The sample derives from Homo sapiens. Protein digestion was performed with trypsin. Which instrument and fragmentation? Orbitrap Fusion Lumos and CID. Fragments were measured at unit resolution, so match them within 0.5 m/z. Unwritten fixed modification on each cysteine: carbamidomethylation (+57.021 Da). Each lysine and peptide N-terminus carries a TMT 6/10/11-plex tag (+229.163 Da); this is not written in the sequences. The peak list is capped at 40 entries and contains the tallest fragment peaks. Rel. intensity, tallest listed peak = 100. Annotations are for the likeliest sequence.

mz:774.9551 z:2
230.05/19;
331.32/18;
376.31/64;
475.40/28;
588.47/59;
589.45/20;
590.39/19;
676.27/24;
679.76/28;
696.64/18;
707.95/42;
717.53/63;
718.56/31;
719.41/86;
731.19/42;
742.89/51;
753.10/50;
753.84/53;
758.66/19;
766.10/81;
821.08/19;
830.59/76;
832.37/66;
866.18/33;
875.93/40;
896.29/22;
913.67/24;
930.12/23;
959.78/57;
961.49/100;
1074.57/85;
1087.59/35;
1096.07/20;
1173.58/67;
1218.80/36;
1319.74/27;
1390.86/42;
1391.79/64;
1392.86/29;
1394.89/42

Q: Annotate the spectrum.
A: y1 376.31; y2 475.40; y3 588.47; y4 717.53; y5 830.59; y6 959.78; y7 1087.59; y8 1218.80; b1 331.32; b3 590.39; b4 719.41; b5 832.37; b6 961.49; b7 1074.57; b8 1173.58; precursor-18^2 766.10; y3 iso1 589.45; y4 iso1 718.56

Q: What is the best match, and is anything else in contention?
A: TMQELELVK 0.99